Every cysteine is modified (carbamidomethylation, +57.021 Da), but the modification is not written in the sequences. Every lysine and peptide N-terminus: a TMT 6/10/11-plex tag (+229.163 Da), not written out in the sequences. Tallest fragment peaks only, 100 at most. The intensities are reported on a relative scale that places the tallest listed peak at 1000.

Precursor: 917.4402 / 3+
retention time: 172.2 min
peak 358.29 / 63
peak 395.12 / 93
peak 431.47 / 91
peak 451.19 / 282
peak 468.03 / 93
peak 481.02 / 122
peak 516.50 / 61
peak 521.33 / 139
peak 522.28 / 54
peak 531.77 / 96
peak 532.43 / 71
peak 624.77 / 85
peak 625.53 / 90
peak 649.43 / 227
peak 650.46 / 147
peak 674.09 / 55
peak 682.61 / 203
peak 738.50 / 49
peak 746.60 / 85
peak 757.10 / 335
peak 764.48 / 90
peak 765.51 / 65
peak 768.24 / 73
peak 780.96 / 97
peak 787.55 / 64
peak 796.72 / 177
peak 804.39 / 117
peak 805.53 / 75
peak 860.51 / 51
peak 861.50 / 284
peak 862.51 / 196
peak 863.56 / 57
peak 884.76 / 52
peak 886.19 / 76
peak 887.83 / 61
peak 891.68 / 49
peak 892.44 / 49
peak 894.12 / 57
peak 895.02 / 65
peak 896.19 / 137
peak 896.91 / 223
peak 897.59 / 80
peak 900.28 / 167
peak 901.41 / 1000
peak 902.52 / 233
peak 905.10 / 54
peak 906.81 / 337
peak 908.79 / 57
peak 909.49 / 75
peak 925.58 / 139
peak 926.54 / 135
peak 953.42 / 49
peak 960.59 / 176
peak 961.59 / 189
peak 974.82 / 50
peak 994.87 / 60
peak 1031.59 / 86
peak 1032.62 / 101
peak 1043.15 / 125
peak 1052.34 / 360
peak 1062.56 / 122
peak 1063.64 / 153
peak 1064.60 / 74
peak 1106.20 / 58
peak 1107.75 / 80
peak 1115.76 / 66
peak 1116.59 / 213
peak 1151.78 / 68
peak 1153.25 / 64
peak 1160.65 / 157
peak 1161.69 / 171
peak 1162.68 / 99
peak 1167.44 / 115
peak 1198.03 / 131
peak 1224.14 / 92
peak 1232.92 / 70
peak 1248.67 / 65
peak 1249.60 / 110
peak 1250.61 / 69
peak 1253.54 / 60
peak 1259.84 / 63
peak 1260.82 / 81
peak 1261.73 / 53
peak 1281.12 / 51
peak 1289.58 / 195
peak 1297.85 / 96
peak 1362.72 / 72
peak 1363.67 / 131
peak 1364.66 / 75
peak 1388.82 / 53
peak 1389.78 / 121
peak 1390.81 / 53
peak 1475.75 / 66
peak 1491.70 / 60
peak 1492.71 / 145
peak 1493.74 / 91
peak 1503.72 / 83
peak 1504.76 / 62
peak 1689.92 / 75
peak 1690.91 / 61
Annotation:
ion	m/z
y5	649.43
y6	764.48
y11	1362.72
y12	1491.70
y12²⁺	746.60
y14²⁺	860.51
y15²⁺	896.19
y19²⁺	1115.76
b1	358.29
b2	521.33
b4	804.39
b5	861.50
b6	960.59
b7	1031.59
b8	1160.65
b9	1259.84
b10	1388.82
b11	1503.72
b12²⁺	780.96
b13	1689.92
b14-H2O²⁺	905.10
y10²⁺ or y16-H2O³⁺	624.77
b2 13C	522.28
b4 13C	805.53
b5 13C	862.51
b11 13C	1504.76
b13 13C	1690.91
Candidate sequences:
#1 QYPWGVAEVEN(deam)GEHCDFTILR (75%)

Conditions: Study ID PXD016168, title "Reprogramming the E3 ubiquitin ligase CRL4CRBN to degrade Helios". organism=Homo sapiens. Digestion protease: trypsin. The peptide ions were fragmented by CID; the mass spectrometer was Orbitrap Fusion Lumos. Low-resolution MS/MS; allow 0.5 m/z on fragment masses.